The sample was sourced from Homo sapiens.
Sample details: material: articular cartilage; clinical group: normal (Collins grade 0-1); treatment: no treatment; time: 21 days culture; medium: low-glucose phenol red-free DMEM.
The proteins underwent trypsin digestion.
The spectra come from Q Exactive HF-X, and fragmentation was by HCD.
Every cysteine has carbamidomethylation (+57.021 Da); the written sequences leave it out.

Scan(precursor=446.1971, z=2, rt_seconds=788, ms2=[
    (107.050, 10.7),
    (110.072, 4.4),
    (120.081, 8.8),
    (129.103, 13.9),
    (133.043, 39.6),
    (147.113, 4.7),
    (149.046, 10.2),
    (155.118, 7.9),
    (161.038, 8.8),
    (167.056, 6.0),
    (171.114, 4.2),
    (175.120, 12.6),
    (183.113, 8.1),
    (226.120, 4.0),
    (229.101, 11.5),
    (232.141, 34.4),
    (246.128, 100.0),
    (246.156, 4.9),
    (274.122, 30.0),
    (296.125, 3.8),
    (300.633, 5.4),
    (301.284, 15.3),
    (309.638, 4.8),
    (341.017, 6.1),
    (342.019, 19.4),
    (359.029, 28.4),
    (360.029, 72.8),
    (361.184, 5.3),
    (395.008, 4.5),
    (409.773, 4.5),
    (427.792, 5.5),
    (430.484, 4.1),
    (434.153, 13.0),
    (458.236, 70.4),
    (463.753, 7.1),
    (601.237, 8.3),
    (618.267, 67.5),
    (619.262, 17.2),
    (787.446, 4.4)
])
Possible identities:
* CLCPEGR (near certain, 99%)
Mods: only the fixed ones
Chemical formula: C34H58N12O12S2
Monoisotopic mass: 890.3739 Da
Mass error: +6.5 ppm
Backbone bonds with an ion: 5 of 6
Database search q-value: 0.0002
Source protein: Matrilin-4 (MATN4, O95460)
Location: 362-368
Organism: Homo sapiens
Neutral mass: 890.380 Da
Fragment assignments:
y1: 175.12
y2: 232.14
y3: 361.18
y4: 458.24
y5: 618.27
y5 2+: 309.64
b2: 274.12
b3: 434.15
y5-NH3: 601.24
y5-H2O 2+: 300.63
a1: 133.04
a2: 246.13